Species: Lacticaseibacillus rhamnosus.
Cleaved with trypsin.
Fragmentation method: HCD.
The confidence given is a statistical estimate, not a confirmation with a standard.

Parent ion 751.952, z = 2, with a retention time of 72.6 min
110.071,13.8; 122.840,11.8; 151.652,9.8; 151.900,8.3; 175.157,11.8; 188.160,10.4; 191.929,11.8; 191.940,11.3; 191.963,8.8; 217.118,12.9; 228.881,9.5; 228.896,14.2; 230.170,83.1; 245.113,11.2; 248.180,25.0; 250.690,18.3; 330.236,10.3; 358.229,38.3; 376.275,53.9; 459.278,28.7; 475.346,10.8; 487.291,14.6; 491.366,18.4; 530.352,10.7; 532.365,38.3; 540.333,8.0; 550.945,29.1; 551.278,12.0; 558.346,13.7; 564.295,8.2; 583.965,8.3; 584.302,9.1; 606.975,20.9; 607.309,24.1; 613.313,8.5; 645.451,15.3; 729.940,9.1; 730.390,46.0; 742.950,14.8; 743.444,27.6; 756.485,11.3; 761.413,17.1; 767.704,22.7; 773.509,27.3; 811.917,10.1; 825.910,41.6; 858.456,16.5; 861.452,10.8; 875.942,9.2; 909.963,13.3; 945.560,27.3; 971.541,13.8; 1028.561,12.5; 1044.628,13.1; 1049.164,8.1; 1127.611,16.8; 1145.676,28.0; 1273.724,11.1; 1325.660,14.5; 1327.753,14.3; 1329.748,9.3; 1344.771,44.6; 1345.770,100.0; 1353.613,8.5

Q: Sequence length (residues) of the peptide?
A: It contains 10 residues.

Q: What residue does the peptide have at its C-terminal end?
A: K = lysine.

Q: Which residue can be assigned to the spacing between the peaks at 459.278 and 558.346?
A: Gap: 99.068 | Match: valine (V) | Residue mass: 99.068

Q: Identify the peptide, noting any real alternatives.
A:
1. [+229.1629]-QTVGDQLGVK[+229.1629] (confidence 99%)

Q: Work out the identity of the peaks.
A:
m/z 230.170: tag ion
m/z 330.236: a1
m/z 358.229: b1
m/z 376.275: y1
m/z 459.278: b2
m/z 475.346: y2
m/z 530.352: a3
m/z 532.365: y3
m/z 540.333: b3-H2O
m/z 558.346: b3
m/z 645.451: y4
m/z 730.390: b5
m/z 742.950: prec-H2O++
m/z 743.444: prec-NH3++
m/z 756.485: y5-NH3
m/z 773.509: y5
m/z 858.456: b6
m/z 945.560: y7
m/z 971.541: b7
m/z 1028.561: b8
m/z 1044.628: y8
m/z 1145.676: y9

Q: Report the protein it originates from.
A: Deoxyribose-phosphate aldolase (deoC1, A0A6N3AS87), residues 232 to 241; the same sequence is also encoded elsewhere (other genes: 1).

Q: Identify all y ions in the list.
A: y1, y2, y3, y4, y5, y7, y8 and y9.